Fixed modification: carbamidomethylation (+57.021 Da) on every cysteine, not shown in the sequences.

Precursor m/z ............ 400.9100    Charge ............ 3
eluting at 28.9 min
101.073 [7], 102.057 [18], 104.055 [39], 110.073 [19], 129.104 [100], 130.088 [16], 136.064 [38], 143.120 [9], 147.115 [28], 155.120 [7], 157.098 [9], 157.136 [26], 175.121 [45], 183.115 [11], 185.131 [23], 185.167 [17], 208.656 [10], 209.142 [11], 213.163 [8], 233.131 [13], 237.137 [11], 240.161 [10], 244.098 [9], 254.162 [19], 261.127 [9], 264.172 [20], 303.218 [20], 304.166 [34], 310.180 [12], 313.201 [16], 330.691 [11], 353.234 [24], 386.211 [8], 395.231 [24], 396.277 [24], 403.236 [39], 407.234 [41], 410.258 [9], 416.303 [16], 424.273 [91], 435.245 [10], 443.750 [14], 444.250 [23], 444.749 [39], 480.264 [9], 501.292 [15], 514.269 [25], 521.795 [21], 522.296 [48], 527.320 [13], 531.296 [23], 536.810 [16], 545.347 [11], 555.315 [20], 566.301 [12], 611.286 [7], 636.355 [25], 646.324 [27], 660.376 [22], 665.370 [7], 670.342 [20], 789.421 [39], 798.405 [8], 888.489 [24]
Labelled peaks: 102.057 = imm. E, 175.121 = y1+, 183.115 = b2-NH3+, 208.656 = y3++, 264.172 = y4-H2O++, 303.218 = y2+, 330.691 = y5++, 386.211 = y6-H2O++, 395.231 = parent-NH3+++, 416.303 = y3+, 444.749 = y7++, 501.292 = y8++, 536.810 = y9++, 545.347 = y4+, 660.376 = y5+, 789.421 = y6+, 888.489 = y7+
Best match: KALVEDEIKR, almost certain, 99%
Modifications: none | Backbone bonds with an ion: 9 of 9 | From protein: tRNA uridine 5-carboxymethylaminomethyl modification enzyme MnmG (mnmG, A0AAW9JS94) | Order not fixed by the main ion series: none
Probable co-eluting peptide: RPVAMDQVER (3+, m/z 400.88): 254.162 = b2+, 304.166 = y2+, 353.234 = b3+, 403.236 = y3+, 424.273 = b4+, 531.296 = y4+, 555.315 = b5+, 646.324 = y5+, 670.342 = b6+, 798.405 = b7+

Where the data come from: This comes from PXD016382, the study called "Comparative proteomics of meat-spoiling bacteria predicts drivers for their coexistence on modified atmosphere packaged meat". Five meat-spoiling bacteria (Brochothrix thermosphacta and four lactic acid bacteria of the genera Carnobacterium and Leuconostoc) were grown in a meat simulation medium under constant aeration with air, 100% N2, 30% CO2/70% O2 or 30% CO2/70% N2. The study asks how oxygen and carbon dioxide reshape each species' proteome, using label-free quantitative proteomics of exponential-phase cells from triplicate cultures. Sample details: material: bacterial cells; medium: meat simulation medium; time: exponential growth phase. The peptides come from proteins digested with trypsin. Recorded with HCD fragmentation (instrument: Q Exactive HF-X).